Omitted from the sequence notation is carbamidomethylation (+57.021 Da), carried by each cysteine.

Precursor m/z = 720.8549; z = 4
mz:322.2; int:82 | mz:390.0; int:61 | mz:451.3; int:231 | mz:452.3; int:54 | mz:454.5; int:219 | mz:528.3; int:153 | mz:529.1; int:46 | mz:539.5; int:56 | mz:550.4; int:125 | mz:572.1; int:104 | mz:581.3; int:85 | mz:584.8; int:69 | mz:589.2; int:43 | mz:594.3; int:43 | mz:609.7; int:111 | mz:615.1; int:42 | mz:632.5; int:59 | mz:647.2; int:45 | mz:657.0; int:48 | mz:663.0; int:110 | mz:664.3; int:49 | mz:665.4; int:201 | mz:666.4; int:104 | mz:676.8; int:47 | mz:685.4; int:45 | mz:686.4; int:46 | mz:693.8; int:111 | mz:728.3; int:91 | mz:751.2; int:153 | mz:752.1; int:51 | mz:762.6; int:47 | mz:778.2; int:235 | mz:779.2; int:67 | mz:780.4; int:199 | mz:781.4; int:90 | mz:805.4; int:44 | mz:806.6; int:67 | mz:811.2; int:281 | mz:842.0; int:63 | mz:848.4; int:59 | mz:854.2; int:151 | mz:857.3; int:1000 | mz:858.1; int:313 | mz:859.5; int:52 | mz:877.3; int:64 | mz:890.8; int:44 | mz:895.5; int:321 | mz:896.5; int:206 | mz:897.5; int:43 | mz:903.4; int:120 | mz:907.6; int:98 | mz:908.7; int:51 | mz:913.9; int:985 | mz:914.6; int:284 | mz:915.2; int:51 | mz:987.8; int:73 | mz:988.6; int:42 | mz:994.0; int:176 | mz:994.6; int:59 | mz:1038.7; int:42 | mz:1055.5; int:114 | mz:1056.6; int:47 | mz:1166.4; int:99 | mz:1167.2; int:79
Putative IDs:
* VARPQILEPRPQS(fo)PDLCDDDVEFR, tentative, 60%
* (fo)-VARPQILEPRPQSPDLCDDDVEFR, speculative, 25%
The fragments leave the site open.
Protein match: Septin-4 (Septin4, A0A096MJN4)
Taxon: Rattus norvegicus
Precursor neutral mass: 2879.390 Da
Peak labels for the leading candidate:
mz,ion
322.2,y(2)
390.0,b(7)++
451.3,y(3)
452.3,y(3) 13C
454.5,b(8)++
528.3,y(8)++
550.4,y(4)
572.1,b(15)+++ or b(10)-H2O++
584.8,y(9)++
609.7,b(16)+++
663.0,b(17)+++
665.4,b(6) or y(5)
693.8,b(12)++
751.2,b(13)++
778.2,b(20)+++
780.4,y(6)
781.4,y(6) 13C
811.2,b(21)+++
854.2,b(22)+++
857.3,b(15)++
877.3,y(7)-H2O
895.5,y(7)
896.5,y(7) 13C
907.6,b(8)
908.7,b(8) 13C
913.9,b(16)++
994.0,b(17)++
1055.5,y(8)
1056.6,y(8) 13C
1166.4,b(20)++

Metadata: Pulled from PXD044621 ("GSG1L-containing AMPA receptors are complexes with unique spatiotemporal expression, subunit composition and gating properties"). Sample origin: Rattus norvegicus. Sample conditions: material: brain membranes; extract: affinity purified protein complexes, in-gel tryptic digest. Proteolytic enzyme: trypsin. Run on LTQ Orbitrap Elite. The fragment scans are low resolution (about ±0.5 m/z).